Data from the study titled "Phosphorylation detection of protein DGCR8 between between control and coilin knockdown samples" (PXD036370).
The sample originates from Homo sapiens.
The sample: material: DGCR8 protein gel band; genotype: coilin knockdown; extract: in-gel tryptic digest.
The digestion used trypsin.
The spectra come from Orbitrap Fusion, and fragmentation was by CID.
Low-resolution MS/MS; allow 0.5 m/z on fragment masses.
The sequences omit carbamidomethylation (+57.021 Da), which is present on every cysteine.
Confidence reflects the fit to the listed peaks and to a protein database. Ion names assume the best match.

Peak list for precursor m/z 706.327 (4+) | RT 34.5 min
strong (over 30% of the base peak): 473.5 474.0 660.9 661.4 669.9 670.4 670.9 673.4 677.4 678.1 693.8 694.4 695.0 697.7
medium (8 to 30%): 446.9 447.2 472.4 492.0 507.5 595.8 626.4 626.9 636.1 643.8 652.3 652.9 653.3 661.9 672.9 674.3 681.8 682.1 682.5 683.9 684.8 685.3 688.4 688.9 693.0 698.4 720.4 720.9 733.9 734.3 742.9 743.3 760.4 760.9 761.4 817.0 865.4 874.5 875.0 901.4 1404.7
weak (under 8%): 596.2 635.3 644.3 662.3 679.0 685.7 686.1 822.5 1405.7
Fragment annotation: y4 472.4; y9++ 492.0; y13++ 669.9; y13+++ 447.2; y14++ 760.4; y14+++ 507.5; y16++ 874.5; b5 644.3; b7 901.4; b10++ 595.8; b11++ 652.3; b12++ 743.3; b12-H3PO4++ 693.8; b12-H2O++ 733.9; y15++ or b22+++ 817.0; p-H3PO4++++ 682.1
Putative IDs:
1) DNEEREQSSDLT(+79.97)PSGDVSPVKPLSR	55%
2) DNEEREQSSDLTPS(+79.97)GDVSPVKPLSR	25%
3) DNEEREQSSDLTPSGDVS(+79.97)PVKPLSR	10%
Too few site-determining ions to place the modification firmly.
Species: Homo sapiens; Observed mass: 2821.279 Da